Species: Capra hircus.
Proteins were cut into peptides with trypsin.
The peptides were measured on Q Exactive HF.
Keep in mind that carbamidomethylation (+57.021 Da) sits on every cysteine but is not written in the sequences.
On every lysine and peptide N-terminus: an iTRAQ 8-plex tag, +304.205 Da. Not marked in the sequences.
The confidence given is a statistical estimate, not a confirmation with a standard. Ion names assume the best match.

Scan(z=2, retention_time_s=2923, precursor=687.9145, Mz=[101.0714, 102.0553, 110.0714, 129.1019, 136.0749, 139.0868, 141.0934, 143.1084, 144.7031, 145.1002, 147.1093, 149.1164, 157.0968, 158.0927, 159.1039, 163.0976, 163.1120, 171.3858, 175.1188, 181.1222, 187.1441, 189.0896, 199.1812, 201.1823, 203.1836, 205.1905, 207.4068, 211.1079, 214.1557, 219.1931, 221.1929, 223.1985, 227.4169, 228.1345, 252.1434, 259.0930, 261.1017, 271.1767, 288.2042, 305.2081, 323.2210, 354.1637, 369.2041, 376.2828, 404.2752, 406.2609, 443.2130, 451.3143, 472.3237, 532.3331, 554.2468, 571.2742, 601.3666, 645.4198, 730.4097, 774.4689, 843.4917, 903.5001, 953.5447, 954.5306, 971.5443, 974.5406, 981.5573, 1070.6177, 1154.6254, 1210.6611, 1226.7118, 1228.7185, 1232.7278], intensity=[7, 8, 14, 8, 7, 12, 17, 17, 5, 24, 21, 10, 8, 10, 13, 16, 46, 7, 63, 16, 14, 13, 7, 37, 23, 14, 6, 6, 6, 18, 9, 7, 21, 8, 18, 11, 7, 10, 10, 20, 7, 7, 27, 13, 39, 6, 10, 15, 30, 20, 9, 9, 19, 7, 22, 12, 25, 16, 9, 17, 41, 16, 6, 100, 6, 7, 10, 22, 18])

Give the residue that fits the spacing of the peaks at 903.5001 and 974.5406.
The step is 71.0405; alanine (A) has residue mass 71.0371 and matches it.

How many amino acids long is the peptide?
Residue count: 9.

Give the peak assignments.
175.1188 (y(1) +R); 288.2042 (y(2) +L); 472.3237 (y(4) +AI); 601.3666 (y(5) +E); 730.4097 (y(6) +E); 843.4917 (y(7) +L); 971.5443 (y(8) +Q); 404.2752 (b(1) +V); 532.3331 (b(2) +Q); 645.4198 (b(3) +L); 774.4689 (b(4) +E); 903.5001 (b(5) +E); 974.5406 (b(6) +A); 158.0927 (y(1)-NH3); 271.1767 (y(2)-NH3); 953.5447 (y(8)-H2O); 954.5306 (y(8)-NH3); 1070.6177 (b(7)-NH3); 376.2828 (a(1)); 259.0930 (internal EE); 443.2130 (internal LEEA); 101.0714 (Q immonium); 102.0553 (E immonium)

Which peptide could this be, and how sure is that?
VQLEEAILR
How sure: near certain
Also possible: none in contention